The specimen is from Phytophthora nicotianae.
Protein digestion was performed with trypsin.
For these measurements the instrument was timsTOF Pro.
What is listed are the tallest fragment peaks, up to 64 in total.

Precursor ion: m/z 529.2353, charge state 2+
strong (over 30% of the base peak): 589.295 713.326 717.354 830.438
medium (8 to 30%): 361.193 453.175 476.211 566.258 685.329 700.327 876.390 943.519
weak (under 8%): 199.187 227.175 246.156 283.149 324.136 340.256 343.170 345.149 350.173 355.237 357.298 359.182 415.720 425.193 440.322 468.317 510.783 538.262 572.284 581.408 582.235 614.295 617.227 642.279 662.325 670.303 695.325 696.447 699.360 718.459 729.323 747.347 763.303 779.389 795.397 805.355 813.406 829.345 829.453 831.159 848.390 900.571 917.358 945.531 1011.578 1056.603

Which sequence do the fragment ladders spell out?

Precursor: m/z 529.2353; charge: 2+; neutral mass: 1056.456 Da.

b series, N-terminal residue first, counted from a proton (1.007):
b? 324.136: +323.129 = possibly H + W (order not shown)
b? 453.175: +129.039 = E
b? 566.258: +113.083 = L/I
b? 713.326: +147.068 = F
b? 876.390: +163.064 = Y
Whole peptide (MH+, less water) minus the last b ion: 163.06 = Y

These singly charged ions give only part of the sequence: <323.129>ELFYY. Each L may be isoleucine.

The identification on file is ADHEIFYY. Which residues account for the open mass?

Gap 323.129 -> ADH (323.123)
The whole peptide comes to 1056.455 Da, against 1056.456 measured.

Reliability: 95%
Peak assignments: 324.136 is b3, 345.149 is y2, 453.175 is b4, 538.262 is a5, 566.258 is b5, 685.329 is a6, 695.325 is b6-H2O, 713.326 is b6, 876.390 is b7